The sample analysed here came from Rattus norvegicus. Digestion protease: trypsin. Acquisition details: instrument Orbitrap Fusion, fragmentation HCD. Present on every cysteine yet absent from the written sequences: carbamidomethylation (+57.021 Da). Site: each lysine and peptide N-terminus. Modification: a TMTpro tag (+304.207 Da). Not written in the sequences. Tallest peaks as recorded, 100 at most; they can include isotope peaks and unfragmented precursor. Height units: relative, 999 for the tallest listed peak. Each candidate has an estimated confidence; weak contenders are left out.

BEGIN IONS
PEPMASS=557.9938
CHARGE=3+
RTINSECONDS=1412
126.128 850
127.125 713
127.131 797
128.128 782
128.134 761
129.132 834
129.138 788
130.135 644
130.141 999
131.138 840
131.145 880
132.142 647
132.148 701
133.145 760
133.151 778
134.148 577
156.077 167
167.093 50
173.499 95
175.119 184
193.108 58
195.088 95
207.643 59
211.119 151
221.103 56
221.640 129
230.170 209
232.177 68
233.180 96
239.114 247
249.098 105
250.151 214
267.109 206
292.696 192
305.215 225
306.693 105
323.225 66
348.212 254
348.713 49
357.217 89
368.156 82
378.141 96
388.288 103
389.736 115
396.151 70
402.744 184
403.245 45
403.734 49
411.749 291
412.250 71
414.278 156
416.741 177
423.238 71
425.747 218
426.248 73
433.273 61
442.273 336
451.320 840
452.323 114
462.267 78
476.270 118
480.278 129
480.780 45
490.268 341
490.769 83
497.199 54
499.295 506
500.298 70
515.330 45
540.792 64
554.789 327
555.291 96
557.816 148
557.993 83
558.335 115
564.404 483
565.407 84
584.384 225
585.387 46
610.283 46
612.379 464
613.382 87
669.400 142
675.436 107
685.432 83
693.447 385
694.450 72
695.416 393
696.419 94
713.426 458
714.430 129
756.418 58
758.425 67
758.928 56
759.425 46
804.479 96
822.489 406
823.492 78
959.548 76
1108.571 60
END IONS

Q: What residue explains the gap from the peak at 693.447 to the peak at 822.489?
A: Peak-to-peak difference 129.042; matches glutamate (E), residue mass 129.043.

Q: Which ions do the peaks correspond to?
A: tag reporter at 130.141 | tag reporter at 131.145 | tag reporter at 126.128 | tag reporter at 131.138 | y1 at 451.320 | tag reporter at 129.132 | tag reporter at 127.131 | tag reporter at 129.138 | tag reporter at 128.128 | tag reporter at 133.151 | tag reporter at 128.134 | tag reporter at 133.145 | tag reporter at 127.125 | tag reporter at 132.148 | tag reporter at 132.142 | tag reporter at 130.135 | tag reporter at 134.148 | b2 at 499.295 | y2 at 564.404 | b3 at 612.379 | b4 at 713.426 | y4 at 822.489 | b4-H2O at 695.416 | y3 at 693.447 | b6(2+) at 490.268 | b1 at 442.273 | b7(2+) at 554.789 | y4(2+) at 411.749 | b4-H2O(2+) at 348.212 | int TH at 239.114 | a3 at 584.384 | tag ion at 305.215 | b5(2+) at 425.747 | b2(2+) at 250.151 | int HE at 267.109 | y4-H2O(2+) at 402.744 | b5-H2O(2+) at 416.741 | a1 at 414.278 | int TH-CO at 211.119 | b4 iso1 at 714.430 | y5(2+) at 480.278 | b1(2+) at 221.640 | y1 iso1 at 452.323 | y3-H2O at 675.436 | int HE-H2O at 249.098 | b3(2+) at 306.693 | int HEE-H2O at 378.141 | y4-H2O at 804.479 | b7(2+) iso1 at 555.291 | b4-H2O iso1 at 696.419 | b4(2+) at 357.217 | b3 iso1 at 613.382 | y2 iso1 at 565.407 | a4 at 685.432 | prec(3+) at 557.993 | b6(2+) iso1 at 490.769 | int THE at 368.156 | y4 iso1 at 823.492 | y5 at 959.548 | b5(2+) iso1 at 426.248 | y3 iso1 at 694.450 | y4(2+) iso1 at 412.250 | b2 iso1 at 500.298 | int HEE at 396.151 | b7 at 1108.571 | int TH-H2O at 221.103 | int THEE at 497.199 | b4-H2O(2+) iso1 at 348.713 | a3 iso1 at 585.387 | y4-H2O(2+) iso1 at 403.245 | y5(2+) iso1 at 480.780

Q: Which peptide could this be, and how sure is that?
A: HGLTHEELK
How sure: high, 99%